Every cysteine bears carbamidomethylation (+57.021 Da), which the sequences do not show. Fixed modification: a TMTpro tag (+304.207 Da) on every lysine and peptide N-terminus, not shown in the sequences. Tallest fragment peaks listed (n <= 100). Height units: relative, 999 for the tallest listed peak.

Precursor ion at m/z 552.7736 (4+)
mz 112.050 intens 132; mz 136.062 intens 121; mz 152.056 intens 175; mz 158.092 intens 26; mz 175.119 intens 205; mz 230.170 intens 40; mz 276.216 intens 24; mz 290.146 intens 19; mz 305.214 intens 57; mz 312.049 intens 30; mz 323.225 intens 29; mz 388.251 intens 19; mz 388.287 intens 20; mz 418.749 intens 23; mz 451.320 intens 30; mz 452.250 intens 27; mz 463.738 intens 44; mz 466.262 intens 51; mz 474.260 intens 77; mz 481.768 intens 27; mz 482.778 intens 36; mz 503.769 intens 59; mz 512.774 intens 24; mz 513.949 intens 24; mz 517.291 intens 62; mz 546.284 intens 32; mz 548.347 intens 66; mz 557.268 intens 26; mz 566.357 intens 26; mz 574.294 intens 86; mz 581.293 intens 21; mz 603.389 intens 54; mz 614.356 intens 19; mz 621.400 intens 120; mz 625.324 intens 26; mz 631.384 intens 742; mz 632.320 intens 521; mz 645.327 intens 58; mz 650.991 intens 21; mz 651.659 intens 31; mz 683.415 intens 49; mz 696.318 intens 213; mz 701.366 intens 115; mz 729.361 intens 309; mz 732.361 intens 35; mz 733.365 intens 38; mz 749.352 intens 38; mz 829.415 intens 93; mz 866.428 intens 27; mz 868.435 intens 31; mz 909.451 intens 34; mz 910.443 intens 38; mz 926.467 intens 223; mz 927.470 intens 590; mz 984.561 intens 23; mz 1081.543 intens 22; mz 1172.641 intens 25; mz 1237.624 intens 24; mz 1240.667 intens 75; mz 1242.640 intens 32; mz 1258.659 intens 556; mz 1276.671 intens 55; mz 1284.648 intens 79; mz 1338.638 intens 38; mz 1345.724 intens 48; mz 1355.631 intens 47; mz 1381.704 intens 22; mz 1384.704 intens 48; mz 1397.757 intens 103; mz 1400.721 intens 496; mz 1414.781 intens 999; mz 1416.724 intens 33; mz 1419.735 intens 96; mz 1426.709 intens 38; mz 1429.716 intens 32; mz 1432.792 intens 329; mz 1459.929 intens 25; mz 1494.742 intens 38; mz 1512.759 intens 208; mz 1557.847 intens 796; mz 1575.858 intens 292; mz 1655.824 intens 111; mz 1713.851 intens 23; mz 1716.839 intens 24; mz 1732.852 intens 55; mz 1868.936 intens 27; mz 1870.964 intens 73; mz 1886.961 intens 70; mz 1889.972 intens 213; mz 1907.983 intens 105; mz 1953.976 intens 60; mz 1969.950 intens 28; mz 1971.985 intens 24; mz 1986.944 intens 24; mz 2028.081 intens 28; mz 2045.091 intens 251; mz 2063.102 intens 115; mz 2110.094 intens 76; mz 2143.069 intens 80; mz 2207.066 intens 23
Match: M[+15.9949]EDPQRS[+79.9663]QNKDR
Probability correct: 99%
Other possibilities: -
Mods: oxidation on M1 and phosphorylation on S7
Molecular formula: C74[13C]14H149N24[15N]4O33PS
Theoretical neutral mass: 2207.0651 Da
Precursor mass error: +0.1 ppm
Matched intensity: 23%
Species: Mus musculus
Neutral mass: 2207.065 Da
Assignments:
- 158.092: y1-NH3
- 175.119: y1
- 290.146: y2
- 305.214: whole tag
- 418.749: y4^2
- 452.250: b1
- 474.260: y5-NH3^2
- 482.778: y5^2
- 517.291: y6-H3PO4^2
- 557.268: y6-H2O^2
- 581.293: b2
- 632.320: b3-CH4SO
- 696.318: b3
- 1414.781: y9-H3PO4
- 1494.742: y9-H2O
- 1512.759: y9
- 1969.950: b11-CH4SO

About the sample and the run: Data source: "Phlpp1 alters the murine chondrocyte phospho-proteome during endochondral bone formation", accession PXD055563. The biological material was derived from Mus musculus. Sample conditions: material: chondrocytes; extract: phosphopeptide enriched (Fe-NTA); fraction: 01. Digestion was done with trypsin. Source instrument: Orbitrap Fusion Lumos.